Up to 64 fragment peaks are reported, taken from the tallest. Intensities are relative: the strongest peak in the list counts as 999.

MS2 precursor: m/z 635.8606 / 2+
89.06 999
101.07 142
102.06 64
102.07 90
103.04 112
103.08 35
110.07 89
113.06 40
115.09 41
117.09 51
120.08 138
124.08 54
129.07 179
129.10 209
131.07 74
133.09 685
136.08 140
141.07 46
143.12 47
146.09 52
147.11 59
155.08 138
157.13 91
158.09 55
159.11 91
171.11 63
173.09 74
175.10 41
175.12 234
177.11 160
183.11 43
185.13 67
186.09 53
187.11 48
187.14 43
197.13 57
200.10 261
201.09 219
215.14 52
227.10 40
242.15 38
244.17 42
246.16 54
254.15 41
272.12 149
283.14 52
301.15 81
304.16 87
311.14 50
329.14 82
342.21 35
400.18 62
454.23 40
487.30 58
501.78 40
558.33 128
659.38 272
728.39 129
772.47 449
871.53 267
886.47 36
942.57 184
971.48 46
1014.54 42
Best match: GAAEAVLTAQLAR
Reliability: near certain
Modified residues: none; Formula: C54H95N17O18; Calculated monoisotopic mass: 1269.7041 Da; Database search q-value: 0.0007; Order not shown by the fragments: G1-A2, Q10-L11
Peak annotations: 772.47 [y7] | 659.38 [y6] | 871.53 [y8] | 200.10 [b3] | 175.12 [y1] | 942.57 [y9] | 129.07 [b2] | 272.12 [int(AAE)] | 101.07 [a2] | 558.33 [y5] | 329.14 [b4] | 301.15 [a4] | 102.06 [Imm-E] | 400.18 [b5] | 487.30 [y4] | 158.09 [y1-NH3] | 246.16 [y2] | 311.14 [b4-H2O] | 342.21 [y3-NH3]

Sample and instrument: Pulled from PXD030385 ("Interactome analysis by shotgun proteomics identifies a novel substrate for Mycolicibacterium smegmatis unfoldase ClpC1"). Species of origin: Mycolicibacterium smegmatis MC2 155. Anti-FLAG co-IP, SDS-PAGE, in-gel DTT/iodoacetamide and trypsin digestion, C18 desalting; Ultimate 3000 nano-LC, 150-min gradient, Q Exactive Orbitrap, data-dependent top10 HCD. Experimental condition: strain: MC2155; treatment: anti-FLAG co-immunoprecipitation. Protease used: trypsin. Acquired on Q Exactive.